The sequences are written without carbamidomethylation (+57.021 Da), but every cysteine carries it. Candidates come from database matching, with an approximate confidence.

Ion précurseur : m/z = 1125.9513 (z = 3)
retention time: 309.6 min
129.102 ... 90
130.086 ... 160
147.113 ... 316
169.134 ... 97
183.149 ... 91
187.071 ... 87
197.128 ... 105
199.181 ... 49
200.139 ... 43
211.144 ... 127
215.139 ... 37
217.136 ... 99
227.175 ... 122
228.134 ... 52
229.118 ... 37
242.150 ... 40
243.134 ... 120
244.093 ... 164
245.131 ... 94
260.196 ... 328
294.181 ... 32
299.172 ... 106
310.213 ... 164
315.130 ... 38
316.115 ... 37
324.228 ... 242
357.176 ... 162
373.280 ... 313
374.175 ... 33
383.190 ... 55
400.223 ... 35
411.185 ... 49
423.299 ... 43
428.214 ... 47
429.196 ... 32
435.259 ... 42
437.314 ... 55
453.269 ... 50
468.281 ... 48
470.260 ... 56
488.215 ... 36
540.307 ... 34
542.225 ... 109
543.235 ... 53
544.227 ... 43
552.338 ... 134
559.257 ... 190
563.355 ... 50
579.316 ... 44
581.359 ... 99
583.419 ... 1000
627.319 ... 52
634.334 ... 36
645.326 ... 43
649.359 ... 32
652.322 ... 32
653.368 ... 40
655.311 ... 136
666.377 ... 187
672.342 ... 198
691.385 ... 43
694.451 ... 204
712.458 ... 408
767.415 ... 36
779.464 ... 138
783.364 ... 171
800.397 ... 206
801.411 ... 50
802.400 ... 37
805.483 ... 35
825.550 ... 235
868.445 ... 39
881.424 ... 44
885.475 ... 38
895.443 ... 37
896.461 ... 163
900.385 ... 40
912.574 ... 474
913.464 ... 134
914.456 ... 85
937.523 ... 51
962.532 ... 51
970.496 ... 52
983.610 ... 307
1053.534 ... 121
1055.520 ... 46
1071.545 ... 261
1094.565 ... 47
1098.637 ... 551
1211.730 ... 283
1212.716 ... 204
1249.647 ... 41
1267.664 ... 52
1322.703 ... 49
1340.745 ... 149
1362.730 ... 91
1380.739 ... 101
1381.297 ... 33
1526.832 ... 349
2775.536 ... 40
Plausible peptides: {"MLENALQLGTPVLIENIGEELDASIEPILLK": "99%"}
Molecular formula: C151H255N35O49S; Monoisotopic mass: 3374.8259 Da; Precursor mass error: +1.8 ppm; Intensity explained: 84%; Bonds covered: 23 of 30; From protein: Dynein axonemal heavy chain 3 (DNAH3, Q8TD57); Protein positions: 3114-3144; Organism: Homo sapiens; Stretches of unproven order: M1-L2, P11-V12, I14-I17, G18-E19, P27-I28
Matched peaks: y5 (583.419) | y10 (1098.637) | y8 (912.574) | y6 (712.458) | y14 (1526.832) | y2 (260.196) | y1 (147.113) | y3 (373.280) | y9 (983.610) | y11 (1211.730) | b10 (1071.545) | int PIL (324.228) | y7 (825.550) | b7 (800.397) | y6-H2O (694.451) | b6 (672.342) | b5 (559.257) | int PVLIEN (666.377) | b7-NH3 (783.364) | int EN (244.093) | int PVL (310.213) | b8-NH3 (896.461) | int LEN (357.176) | y1-NH3 (130.086) | y12 (1340.745) | b6-NH3 (655.311) | b8 (913.464) | int PVLIE (552.338) | int PI (211.144) | int LI (227.175) | b10-H2O (1053.534) | int LE (243.134) | b5-NH3 (542.225) | int NAL (299.172) | int PV (197.128) | b13 (1380.739) | a2 (217.136) | int PV-CO (169.134) | b2 (245.131) | b13-H2O (1362.730) | int PI-CO (183.149) | y1-H2O (129.102) | int GE (187.071) | int LIEN (470.260) | int PILL (437.314) | b9 (970.496) | b12 (1267.664) | int NI (228.134) | int IEPI (453.269) | int LI-CO (199.181) | int LENA (428.214) | int NI-CO (200.139) | int PVLI (423.299) | b12-H2O (1249.647) | int LQ (242.150) | int ENA (315.130) | int GEE (316.115) | int LD (229.118) | int LE-CO (215.139) | b4 (488.215) | b3 (374.175) | int IGEE (429.196)

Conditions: Source organism: Homo sapiens. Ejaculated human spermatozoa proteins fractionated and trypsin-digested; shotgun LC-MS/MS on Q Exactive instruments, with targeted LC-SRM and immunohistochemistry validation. The sample: material: ejaculated spermatozoa. Proteolysis: trypsin. How were the ions fragmented? By HCD.